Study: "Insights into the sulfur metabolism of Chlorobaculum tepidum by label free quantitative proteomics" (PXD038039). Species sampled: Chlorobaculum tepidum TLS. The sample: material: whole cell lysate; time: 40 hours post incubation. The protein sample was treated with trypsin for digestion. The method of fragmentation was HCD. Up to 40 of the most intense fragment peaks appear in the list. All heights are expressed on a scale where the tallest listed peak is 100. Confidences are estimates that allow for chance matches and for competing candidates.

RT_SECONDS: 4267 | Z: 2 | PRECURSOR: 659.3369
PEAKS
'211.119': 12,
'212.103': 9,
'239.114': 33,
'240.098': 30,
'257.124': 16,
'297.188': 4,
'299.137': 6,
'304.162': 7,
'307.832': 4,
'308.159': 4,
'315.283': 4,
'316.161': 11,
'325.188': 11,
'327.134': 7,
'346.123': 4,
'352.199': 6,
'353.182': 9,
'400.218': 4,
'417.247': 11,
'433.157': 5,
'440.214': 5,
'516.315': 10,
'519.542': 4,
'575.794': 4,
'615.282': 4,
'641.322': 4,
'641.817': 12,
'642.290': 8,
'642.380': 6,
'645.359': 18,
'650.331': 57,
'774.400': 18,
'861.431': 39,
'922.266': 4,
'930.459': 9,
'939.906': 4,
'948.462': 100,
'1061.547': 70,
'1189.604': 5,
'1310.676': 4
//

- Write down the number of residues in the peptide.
  Its length is 11 residues.

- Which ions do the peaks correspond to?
  304.16 y2 +ER, 417.25 y3 +L, 516.32 y4 +V, 645.36 y5 +E, 774.40 y6 +E, 861.43 y7 +S, 948.46 y8 +S, 1061.55 y9 +I, 1189.60 y10 +Q, 257.12 b2 +QQ, 400.22 y3-17, 930.46 y8-18, 239.11 b2-18, 240.10 b2-17, 352.20 b3-18, 353.18 b3-17, 440.21 b4-17, 650.33 precursor-18^2, 346.12 SEE internal, 433.16 SSEE internal

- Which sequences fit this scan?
  #1 QQISSEEVLER - 0.99